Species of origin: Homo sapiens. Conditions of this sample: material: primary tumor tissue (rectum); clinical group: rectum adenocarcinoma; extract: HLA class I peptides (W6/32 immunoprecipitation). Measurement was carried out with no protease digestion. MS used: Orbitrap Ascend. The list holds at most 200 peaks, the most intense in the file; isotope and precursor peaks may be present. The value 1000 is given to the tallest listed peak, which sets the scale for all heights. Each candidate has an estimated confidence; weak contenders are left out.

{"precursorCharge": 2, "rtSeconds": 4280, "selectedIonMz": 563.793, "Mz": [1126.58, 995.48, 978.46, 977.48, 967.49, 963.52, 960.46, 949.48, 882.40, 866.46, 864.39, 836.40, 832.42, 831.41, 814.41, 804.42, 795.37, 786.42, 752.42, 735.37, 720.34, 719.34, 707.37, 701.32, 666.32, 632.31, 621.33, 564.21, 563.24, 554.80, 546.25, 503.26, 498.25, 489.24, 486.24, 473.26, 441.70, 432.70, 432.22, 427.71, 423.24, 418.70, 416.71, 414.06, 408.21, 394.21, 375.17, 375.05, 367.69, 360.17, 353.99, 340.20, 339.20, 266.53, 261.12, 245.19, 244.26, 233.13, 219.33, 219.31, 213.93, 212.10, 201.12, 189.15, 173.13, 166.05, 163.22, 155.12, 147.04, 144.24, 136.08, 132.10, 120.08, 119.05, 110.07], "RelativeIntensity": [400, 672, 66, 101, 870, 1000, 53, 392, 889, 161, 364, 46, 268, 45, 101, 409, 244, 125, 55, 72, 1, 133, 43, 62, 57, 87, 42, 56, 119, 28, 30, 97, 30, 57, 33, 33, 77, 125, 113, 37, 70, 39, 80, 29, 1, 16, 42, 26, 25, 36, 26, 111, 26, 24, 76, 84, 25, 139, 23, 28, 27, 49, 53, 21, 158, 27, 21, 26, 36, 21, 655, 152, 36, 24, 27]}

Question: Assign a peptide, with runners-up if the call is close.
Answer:
1. YPNKYESII	0.99

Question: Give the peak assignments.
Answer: y1 (132.10); imm. Y (136.08); int. SI-CO (173.13); int. SI (201.12); int. PN (212.10); a2 (233.13); y2 (245.19); b2 (261.12); int. PNK (340.20); b3 (375.17); b7-H2O^2 (432.70); b7^2 (441.70); y8-H2O^2 (473.26); b4-NH3 (486.24); b8-H2O^2 (489.24); b8^2 (498.25); b4 (503.26); int. PNKYE (632.31); b5 (666.32); int. PNKYES (719.34); int. PNKYES isotope (720.34); y6 (752.42); b6 (795.37); b7-H2O (864.39); y7 (866.46); b7 (882.40); y8 (963.52); a8 (967.49); b8-H2O (977.48); b8-NH3 (978.46); b8 (995.48); p (1126.58)

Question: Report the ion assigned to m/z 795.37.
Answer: mz=795.37; ion=b6; description=the first 6 residues (YPNKYE), charge 1+

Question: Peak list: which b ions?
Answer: b2, b3, b4, b5, b6, b7 and b8.